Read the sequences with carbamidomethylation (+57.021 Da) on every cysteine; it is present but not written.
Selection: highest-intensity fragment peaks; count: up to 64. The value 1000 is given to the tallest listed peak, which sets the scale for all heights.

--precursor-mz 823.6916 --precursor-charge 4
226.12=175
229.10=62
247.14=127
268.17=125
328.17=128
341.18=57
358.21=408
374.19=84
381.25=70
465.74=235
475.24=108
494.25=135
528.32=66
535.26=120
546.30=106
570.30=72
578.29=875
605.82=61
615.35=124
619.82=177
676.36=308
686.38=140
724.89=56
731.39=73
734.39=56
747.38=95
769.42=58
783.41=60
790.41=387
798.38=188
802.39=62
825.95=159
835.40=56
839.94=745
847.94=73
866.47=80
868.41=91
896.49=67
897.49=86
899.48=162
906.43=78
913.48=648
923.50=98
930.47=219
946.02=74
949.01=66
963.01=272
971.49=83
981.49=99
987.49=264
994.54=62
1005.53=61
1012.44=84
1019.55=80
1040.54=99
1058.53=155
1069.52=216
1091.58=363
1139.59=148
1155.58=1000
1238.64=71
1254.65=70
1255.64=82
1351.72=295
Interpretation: IVPGLLM(ox)GALQFGHLPMVFVPAGPM(ox)ASGLPNK (prob. 0.55); IVPGLLMGALQFGHLPM(ox)VFVPAGPM(ox)ASGLPNK (prob. 0.35)
Localization is not certain.
From protein: Phosphogluconate dehydratase (edd1, Q0KCF2)
Measured neutral mass: 3290.737 Da
Fragment annotation (best match):
int PAG: 226.12
int PGL: 268.17
int PMV: 328.17
y3-NH3: 341.18
y3: 358.21
int PGLL: 381.25
y9^2: 465.74
int PMVF: 475.24
y10^2: 494.25
y12-CH4SO^2: 546.30
y12^2: 578.29
y6: 615.35
y7: 686.38
y8-CH4SO: 769.42
y9-CH4SO: 866.47
b17^2: 896.49
y10-CH4SO: 923.50
y9: 930.47
b18^2: 946.02
y19-NH3^2: 981.49
y10: 987.49
y11-CH4SO: 994.54
b19^2: 1019.55
y11: 1058.53
y12-CH4SO: 1091.58
y12: 1155.58
y13: 1254.65
y13 iso1: 1255.64

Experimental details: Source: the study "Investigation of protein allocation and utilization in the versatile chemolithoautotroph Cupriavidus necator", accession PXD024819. The sample under study is from Cupriavidus necator H16. Bead-beating lysis in urea/TEAB, DTT reduction, chloroacetamide alkylation, Lys-C and trypsin digestion, SPE cleanup; nanoLC C18 (50 cm) 90 min gradient on Q Exactive HF, data-dependent top-8 acquisition, label-free. Enzymatic digestion was performed using trypsin. The measurements used Q Exactive HF as the mass spectrometer and HCD for fragmentation.